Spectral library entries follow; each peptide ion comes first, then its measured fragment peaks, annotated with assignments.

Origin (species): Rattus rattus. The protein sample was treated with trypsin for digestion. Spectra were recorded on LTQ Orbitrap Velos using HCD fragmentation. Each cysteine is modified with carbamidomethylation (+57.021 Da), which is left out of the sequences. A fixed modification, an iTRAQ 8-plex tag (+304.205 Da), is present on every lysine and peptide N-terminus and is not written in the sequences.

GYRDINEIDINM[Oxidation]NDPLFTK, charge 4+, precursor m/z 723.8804
141.094 2
143.101 3
145.108 3
147.109 2
181.061 3
183.150 20 int(PL-CO)
196.061 2
198.088 2
201.184 11
203.184 5
205.190 2
211.144 10 int(PL)
219.195 9
221.194 5
223.201 2
229.119 2 int(DI)
262.086 8 int(NM[Oxidation])
296.089 2
305.210 3 tag ion
316.170 2
360.086 2
377.113 5 int(M[Oxidation]ND)
393.104 6
398.716 5 b4++
410.132 2
451.316 23 y1
455.293 4 y5++
457.102 2
474.129 4
491.157 5 int(NM[Oxidation]ND)
512.280 7 b6++
534.355 2 y2-H2O
552.364 31 y2
562.803 9
564.295 7
576.801 32 b7++
585.625 2
619.347 2
629.302 3
633.343 15 b8++
634.977 3
641.855 3
681.423 3 y3-H2O
681.850 5 b9-H2O++
682.347 5 b9-NH3++
690.364 4
690.857 100 b9++
699.433 30 y3
747.399 13 b10++
755.914 2
779.397 2 b4-NH3
795.913 2 b11-NH3++
796.422 5 b4
804.420 16 b11++
812.515 6 y4
909.572 15 y5
951.956 3
960.477 3
983.963 3 b14-NH3++
992.475 5 b14++
1023.556 2 b6
1076.498 4
1152.599 5 b7
1380.703 5 b9
Conf.: almost certain, 99%

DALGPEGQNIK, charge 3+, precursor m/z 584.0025
101.071 4 imm Q
102.055 4 imm E
110.072 5
127.087 12 int(GP-CO)
129.066 5
129.102 5
136.076 3
139.087 5
141.094 11
143.101 11
145.108 10
147.110 11
149.117 4
153.108 5
155.082 16 int(GP)
159.104 6
161.111 5
163.111 4
169.061 7
175.119 7
183.113 4
186.088 11 int(GQ)
187.126 3
199.108 15 int(PE-CO)
200.140 8
201.184 44
203.184 24
205.191 12
215.122 5
219.195 24
221.195 13
223.201 6
226.082 6
227.103 21 int(PE)
256.130 4
283.104 6
284.124 17 int(GPE)
294.145 3
297.121 3
301.152 5
305.210 11 tag ion
322.238 5
358.174 3
412.183 4 int(PEGQ)
418.294 5
419.232 4
420.237 100 b1
434.252 6
445.120 7
445.282 13
451.316 71 y1
461.300 3
463.280 15 a2
490.273 4
491.274 82 b2
558.353 5
564.400 12 y2
576.364 19 a3
586.346 3 b3-H2O
604.359 42 b3
661.379 69 b4
678.443 7 y3
859.480 4 a6
887.474 7 b6
Conf.: almost certain, 99%

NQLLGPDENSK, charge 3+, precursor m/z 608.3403
101.071 7 imm Q
127.087 10 int(GP-CO)
139.086 2
141.094 5
143.101 5
145.107 6
147.110 7
149.116 3
153.109 10
155.081 8 int(GP)
159.104 2
161.111 2
163.111 2
175.119 2
185.092 7 int(PD-CO)
188.110 3
198.123 3
201.184 19
203.184 12
205.190 6
210.130 7
213.087 20 int(PD)
218.643 8
219.194 13
221.194 7
223.201 4
245.077 3 int(DE)
252.098 2
270.108 17 int(GPD)
274.159 9
302.154 2
305.210 8 tag ion
322.237 2
329.128 2
342.130 7 int(PDE)
381.142 2
391.258 3 a1
399.150 3 int(GPDE)
419.253 50 b1
429.088 3
436.279 19
445.120 28
451.315 17 y1
456.172 2 int(PDEN)
519.317 18 a2
530.284 3 b2-NH3
538.346 15 y2
546.312 4
547.311 100 b2
615.375 4
632.400 17 a3
635.363 4 y3-NH3
643.366 3 b3-NH3
652.390 8 y3
659.397 2
660.395 40 b3
745.489 2 a4
763.421 3 y4-H2O
764.410 3 y4-NH3
773.480 8 b4
781.434 3 y4
830.502 6 b5
896.459 4 y5
1050.526 2 y7
Conf.: almost certain, 99%

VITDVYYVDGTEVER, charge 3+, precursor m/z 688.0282
136.076 100 imm Y
141.094 3
143.101 2
145.108 2
175.119 14 y1
187.106 2
201.123 2 int(EV-CO)
201.184 3
210.090 2
217.080 3 int(TD)
219.193 4
229.119 2 int(EV)
235.144 8
272.174 2
299.139 6 int(YY-CO)
305.211 2 tag ion
317.951 2
327.137 4 int(YY)
358.221 2
376.280 2 a1
403.230 5 y3
404.278 29 b1
412.142 2
416.754 3
420.236 3
445.120 10
484.195 2
516.317 2
517.361 13 b2
532.270 3 y4
562.182 2
615.312 10 y5-H2O
618.409 3 b3
672.332 21 y6-H2O
690.343 28 y6
694.850 2
715.429 2 b4-H2O
733.437 57 b4
787.359 18 y7-H2O
788.377 3
804.493 3
805.369 20 y7
831.513 2
832.506 40 b5
868.367 2
886.430 9 y8-H2O
904.438 12 y8
905.429 3 y8 M+1
967.560 4
995.573 20 b6
1049.494 6 y9-H2O
1050.439 2
1067.502 5 y9
1150.907 2
1158.606 2
1183.434 2
1212.530 3 y10-H2O
1274.375 2
1279.830 2
1518.074 2
1519.027 2
1519.606 2
1550.353 3
1722.840 2
Conf.: almost certain, 99%